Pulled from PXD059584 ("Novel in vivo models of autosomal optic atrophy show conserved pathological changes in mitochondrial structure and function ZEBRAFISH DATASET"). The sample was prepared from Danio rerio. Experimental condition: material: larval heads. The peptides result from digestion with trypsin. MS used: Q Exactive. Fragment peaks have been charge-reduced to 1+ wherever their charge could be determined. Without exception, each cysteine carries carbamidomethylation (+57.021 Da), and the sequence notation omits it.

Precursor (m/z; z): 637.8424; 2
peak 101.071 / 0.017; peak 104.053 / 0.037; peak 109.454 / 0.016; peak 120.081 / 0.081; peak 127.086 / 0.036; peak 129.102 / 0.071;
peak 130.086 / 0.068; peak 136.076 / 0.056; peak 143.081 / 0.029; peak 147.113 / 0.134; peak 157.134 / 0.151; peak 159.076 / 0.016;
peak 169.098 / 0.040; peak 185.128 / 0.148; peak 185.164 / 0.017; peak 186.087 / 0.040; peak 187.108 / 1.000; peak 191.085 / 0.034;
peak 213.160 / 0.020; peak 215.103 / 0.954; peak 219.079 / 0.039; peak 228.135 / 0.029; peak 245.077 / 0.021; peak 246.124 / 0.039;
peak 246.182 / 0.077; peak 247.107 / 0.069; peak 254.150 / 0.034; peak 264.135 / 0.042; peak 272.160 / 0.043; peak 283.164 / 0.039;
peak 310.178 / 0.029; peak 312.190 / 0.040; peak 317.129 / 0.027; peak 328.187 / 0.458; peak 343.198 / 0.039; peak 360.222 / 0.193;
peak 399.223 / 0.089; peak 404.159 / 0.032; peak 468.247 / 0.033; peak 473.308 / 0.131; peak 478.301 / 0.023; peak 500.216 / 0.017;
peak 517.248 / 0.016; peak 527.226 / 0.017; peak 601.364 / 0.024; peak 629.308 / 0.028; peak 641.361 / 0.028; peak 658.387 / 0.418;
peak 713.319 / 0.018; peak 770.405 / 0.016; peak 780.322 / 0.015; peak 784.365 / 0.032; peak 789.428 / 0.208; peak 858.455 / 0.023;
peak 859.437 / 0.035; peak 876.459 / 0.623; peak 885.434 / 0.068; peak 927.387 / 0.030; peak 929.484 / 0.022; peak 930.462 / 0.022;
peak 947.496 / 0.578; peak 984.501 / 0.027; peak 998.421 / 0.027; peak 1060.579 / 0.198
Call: DVLASMGQLNVK, probability 0.99
Modifications: none
Calculated mass: 1273.6700 Da
Organism: Danio rerio
Precursor neutral mass: 1273.670 Da
Order taken from the database: D1-V2
Peaks accounted for:
m/z 147.113: y1
m/z 246.182: y2
m/z 360.222: y3
m/z 473.308: y4
m/z 601.364: y5
m/z 658.387: y6
m/z 789.428: y7
m/z 876.459: y8
m/z 947.496: y9
m/z 1060.579: y10
m/z 215.103: b2
m/z 328.187: b3
m/z 399.223: b4
m/z 129.102: y1-H2O
m/z 130.086: y1-NH3
m/z 343.198: y3-NH3
m/z 641.361: y6-NH3
m/z 858.455: y8-H2O
m/z 859.437: y8-NH3
m/z 929.484: y9-H2O
m/z 930.462: y9-NH3
m/z 310.178: b3-H2O
m/z 468.247: b5-H2O
m/z 784.365: b8-H2O
m/z 187.108: a2
m/z 157.134: internal LA-CO
m/z 159.076: internal AS
m/z 185.128: internal LA
m/z 185.164: internal VL-CO
m/z 186.087: internal GQ
m/z 191.085: internal SM-CO
m/z 213.160: internal VL
m/z 219.079: internal SM
m/z 228.135: internal LN
m/z 254.150: internal LAS-H2O
m/z 272.160: internal LAS
m/z 317.129: internal MGQ
m/z 404.159: internal SMGQ
m/z 101.071: Imm-Q
m/z 104.053: Imm-M